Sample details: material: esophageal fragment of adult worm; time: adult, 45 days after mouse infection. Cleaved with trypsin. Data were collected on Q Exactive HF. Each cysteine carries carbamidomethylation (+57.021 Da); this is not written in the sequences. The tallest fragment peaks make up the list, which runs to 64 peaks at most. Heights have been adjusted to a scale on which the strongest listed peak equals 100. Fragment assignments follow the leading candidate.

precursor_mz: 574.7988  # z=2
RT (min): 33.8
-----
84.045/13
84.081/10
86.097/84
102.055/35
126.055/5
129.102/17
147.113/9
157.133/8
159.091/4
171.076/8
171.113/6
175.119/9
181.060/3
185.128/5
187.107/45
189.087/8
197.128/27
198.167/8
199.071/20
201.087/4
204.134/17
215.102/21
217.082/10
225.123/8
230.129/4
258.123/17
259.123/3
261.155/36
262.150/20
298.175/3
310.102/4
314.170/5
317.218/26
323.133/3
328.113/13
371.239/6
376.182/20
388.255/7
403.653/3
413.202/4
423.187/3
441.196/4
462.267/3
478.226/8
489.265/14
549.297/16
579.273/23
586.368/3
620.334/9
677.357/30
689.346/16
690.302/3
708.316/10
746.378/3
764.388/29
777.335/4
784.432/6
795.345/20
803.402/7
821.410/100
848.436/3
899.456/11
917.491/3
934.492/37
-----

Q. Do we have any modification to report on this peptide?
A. No modification to report.

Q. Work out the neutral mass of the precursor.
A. By the relation M = (m/z − 1.00728) × 2, M is 1147.583 Da.

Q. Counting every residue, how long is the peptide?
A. Residues: 12.

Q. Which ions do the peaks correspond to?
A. 175.119 y1+ | 462.267 y4+ | 549.297 y5+ | 620.334 y6+ | 677.357 y7+ | 764.388 y8+ | 821.410 y9+ | 934.492 y10+ | 215.102 b2+ | 746.378 y8-H2O+ | 803.402 y9-H2O+ | 187.107 a2+ | 171.076 int ST-H2O | 171.113 int LG | 189.087 int ST | 86.097 immonium L/I

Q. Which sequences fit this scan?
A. DVLGSGASSTVR [99%]